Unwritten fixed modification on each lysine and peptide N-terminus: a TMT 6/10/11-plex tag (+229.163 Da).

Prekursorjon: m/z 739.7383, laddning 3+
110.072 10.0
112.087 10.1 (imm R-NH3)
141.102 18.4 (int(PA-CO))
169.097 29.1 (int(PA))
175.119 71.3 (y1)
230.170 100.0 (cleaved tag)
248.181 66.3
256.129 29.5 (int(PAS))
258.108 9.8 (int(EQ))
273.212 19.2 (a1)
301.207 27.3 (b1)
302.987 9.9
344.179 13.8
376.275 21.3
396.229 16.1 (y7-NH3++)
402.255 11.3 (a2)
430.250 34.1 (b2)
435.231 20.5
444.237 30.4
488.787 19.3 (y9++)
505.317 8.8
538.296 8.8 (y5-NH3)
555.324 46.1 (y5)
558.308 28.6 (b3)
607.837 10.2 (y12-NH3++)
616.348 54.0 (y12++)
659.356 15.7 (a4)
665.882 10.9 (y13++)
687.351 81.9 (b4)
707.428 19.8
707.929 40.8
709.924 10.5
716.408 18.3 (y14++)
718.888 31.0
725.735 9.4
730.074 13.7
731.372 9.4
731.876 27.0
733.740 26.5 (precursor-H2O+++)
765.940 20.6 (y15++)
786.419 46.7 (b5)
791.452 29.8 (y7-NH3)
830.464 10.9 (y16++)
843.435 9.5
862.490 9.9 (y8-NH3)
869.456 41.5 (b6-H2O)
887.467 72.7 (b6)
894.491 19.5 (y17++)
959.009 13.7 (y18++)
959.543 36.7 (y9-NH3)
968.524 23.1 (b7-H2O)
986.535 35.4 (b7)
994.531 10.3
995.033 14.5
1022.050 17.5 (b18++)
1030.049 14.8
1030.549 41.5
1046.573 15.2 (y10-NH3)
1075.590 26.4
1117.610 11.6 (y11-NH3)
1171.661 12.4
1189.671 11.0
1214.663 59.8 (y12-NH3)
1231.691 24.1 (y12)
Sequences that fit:
  AEQEVTVPASPAPRPPVSR, very high
Modified residues: only the fixed ones | Chemical formula: C94[13C]4H162N27[15N]O30 | Calculated monoisotopic mass: 2216.2116 Da | Explained intensity: 71% | Organism: Equus caballus | Observed mass: 2216.193 Da

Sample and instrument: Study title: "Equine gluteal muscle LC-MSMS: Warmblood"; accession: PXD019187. Species of origin: Equus caballus. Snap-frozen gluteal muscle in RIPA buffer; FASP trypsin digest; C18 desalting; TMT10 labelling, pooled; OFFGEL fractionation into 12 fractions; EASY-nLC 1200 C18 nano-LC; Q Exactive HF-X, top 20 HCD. Conditions of this sample: strain: Warmblood; material: gluteus medius muscle; mixed groups: myofibrillar myopathy and control horses in one TMT10 set; extract: RIPA buffer protein extract, tryptic peptides. Digested with trypsin.